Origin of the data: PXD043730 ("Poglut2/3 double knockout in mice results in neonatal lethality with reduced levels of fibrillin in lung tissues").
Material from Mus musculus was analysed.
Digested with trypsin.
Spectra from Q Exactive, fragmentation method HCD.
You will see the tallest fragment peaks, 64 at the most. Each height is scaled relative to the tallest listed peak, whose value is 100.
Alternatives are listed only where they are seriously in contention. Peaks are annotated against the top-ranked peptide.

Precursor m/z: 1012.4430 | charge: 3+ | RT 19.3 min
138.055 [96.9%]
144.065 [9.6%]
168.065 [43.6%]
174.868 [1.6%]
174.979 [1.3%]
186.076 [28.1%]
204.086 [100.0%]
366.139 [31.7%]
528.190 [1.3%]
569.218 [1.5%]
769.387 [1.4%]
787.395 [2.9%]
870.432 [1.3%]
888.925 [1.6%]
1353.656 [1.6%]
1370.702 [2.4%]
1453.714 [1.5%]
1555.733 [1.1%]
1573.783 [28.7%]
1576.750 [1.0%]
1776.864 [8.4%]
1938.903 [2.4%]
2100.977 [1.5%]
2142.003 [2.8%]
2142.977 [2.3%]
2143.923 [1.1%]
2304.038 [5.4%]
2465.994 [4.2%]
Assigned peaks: none
Assignment: unidentified